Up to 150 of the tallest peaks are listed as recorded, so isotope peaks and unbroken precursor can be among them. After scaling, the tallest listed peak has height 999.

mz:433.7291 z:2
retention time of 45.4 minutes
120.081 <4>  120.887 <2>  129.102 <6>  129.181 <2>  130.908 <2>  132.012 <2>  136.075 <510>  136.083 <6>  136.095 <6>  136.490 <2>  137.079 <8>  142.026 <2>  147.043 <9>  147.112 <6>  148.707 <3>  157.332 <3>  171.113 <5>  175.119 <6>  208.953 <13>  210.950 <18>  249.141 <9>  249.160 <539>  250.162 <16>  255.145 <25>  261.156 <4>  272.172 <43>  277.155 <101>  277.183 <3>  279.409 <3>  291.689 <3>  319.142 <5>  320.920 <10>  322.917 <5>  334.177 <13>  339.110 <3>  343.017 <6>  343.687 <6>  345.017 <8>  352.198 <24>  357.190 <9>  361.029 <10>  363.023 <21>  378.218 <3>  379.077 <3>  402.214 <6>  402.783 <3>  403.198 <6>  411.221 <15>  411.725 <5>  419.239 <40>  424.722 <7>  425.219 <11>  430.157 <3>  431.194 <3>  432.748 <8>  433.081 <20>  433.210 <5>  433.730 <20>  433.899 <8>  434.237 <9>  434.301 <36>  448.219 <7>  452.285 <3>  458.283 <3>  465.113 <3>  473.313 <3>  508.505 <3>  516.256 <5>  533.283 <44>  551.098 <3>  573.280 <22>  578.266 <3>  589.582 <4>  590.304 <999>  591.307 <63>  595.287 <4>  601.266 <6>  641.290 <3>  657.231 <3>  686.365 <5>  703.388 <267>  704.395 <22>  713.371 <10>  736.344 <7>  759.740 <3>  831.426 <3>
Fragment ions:
imm. F: 120.081
imm. Y: 136.075
internal-LG: 171.113
y1: 175.119
a2: 249.160
a2 M+1: 250.162
y2-NH3: 255.145
y2: 272.172
b2: 277.155
internal-GNF: 319.142
b3: 334.177
y6-NH3^2+: 343.687
y6^2+: 352.198
y3-NH3: 402.214
y3: 419.239
parent-H2O^2+: 424.722
parent-NH3^2+: 425.219
b4-NH3: 431.194
parent^2+: 433.730
b4: 448.219
y4-NH3: 516.256
y4: 533.283
y5-NH3: 573.280
b5-NH3: 578.266
y5: 590.304
y5 M+1: 591.307
b5: 595.287
y6-NH3: 686.365
y6: 703.388
y6 M+1: 704.395
Rank 1: YLGNFPR
P(correct): 0.99
Elemental formula: C41H59N11O10 | Calculated mass: 865.4446 Da | Precursor error: -1.1 ppm | Backbone bonds with an ion: 6 of 6 | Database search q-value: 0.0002 | From protein: U2 small nuclear ribonucleoprotein A' (lea1, Q9USX8) | Location: 55-61 | Species: Schizosaccharomyces pombe | Precursor neutral mass: 865.444 Da | Order not shown by the fragments: none

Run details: The sample material stems from Schizosaccharomyces pombe. Sample details: strain: h- cwf28-TAP::KanMX4; genotype: Cwf28 C-terminally TAP-tagged; material: tandem affinity purification eluate from cells; treatment: bait: Cwf28-TAP; medium: YE + 5S, 32 °C; extract: tandem affinity purification, tryptic digest. Digestion enzyme: trypsin. Instrument = LTQ Orbitrap Elite; fragmentation = HCD.